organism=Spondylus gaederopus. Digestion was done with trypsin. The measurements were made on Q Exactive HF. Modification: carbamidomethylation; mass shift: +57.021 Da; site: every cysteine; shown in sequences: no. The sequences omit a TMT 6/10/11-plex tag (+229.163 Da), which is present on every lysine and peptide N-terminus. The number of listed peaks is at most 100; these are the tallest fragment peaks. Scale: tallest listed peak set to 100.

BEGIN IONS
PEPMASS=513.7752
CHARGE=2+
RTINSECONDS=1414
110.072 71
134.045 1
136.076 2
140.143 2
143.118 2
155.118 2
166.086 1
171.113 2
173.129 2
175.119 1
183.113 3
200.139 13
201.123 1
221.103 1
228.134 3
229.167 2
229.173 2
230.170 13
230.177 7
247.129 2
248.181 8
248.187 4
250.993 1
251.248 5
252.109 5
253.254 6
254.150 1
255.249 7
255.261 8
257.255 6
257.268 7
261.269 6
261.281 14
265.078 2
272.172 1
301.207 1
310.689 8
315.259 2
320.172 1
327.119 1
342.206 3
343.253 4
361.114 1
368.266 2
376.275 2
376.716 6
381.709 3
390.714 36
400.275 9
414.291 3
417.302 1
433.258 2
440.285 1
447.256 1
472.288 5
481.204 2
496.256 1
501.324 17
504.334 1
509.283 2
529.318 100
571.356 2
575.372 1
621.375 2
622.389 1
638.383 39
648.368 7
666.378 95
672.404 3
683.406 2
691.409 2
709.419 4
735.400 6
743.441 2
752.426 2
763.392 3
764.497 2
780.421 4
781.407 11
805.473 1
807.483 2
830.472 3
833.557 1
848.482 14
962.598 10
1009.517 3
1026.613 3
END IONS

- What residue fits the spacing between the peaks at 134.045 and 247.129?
  Gap of 113.084 observed, consistent with residue mass 113.084 for leucine or isoleucine (L/I).

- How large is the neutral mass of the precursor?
  Subtract 1.00728 from the m/z and multiply the result by 2: 1025.536 Da.

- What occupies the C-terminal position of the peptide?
  Aspartate [D].

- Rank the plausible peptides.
  #1 LGEHNID [fairly confident, 95%]

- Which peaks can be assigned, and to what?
  110.072 = imm H, 134.045 = y(1), 200.139 = internal NI-28, 228.134 = internal NI, 230.170 = intact tag, 247.129 = y(2), 252.109 = internal HN, 315.259 = a(1), 343.253 = b(1), 381.709 = b(5)-18^2+, 390.714 = b(5)^2+, 400.275 = b(2), 447.256 = b(6)^2+, 481.204 = y(4)-17, 501.324 = a(3), 529.318 = b(3), 638.383 = a(4), 648.368 = b(4)-18, 666.378 = b(4), 752.426 = a(5), 763.392 = b(5)-17, 780.421 = b(5)

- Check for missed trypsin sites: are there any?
  None were missed.

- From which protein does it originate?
  Trypsin (P00761, Sus scrofa), residues 58 to 64.

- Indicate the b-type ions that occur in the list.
  b1, b2, b3, b4, b5 and b6.